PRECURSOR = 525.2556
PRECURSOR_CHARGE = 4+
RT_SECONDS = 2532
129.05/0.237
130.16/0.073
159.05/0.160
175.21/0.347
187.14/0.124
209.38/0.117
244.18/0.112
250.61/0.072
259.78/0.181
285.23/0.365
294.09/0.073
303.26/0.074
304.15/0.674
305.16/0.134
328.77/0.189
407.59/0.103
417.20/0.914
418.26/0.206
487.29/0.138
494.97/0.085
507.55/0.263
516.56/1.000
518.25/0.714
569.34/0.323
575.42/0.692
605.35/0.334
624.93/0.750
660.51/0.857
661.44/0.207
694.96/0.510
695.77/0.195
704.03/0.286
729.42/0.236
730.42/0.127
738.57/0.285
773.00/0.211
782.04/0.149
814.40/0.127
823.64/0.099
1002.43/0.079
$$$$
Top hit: KDGWSQYHFVASSSTIER
Confidence: 99%
Modified residues: none | Precursor error: +0.8 ppm | Matched intensity: 65% | Bonds covered: 11 of 17 | Protein: Catenin delta-2 (Ctnnd2, O35927) | Protein positions: 1050-1067 | Residues whose order the peaks leave open: K1-W4, S5-H8
Peak identities: 417.20 (y3), 660.51 (b11++), 624.93 (b10++), 518.25 (y4), 575.42 (b9++), 304.15 (y2), 694.96 (b12-H2O++), 175.21 (y1), 605.35 (y5), 704.03 (b12++), 738.57 (b13-H2O++), 418.26 (y3 iso1), 259.78 (y4++), 159.05 (imm. W), 782.04 (b14-H2O++), 487.29 (b4), 209.38 (y3++), 244.18 (b2 or b4++), 1002.43 (b8), 303.26 (y5++), 294.09 (y5-H2O++), 250.61 (y4-H2O++)

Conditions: Biological source: Mus musculus. Protease for the digest: trypsin. Recorded with HCD fragmentation (instrument: Orbitrap Fusion). MS2 resolution: low (0.5 m/z tolerance).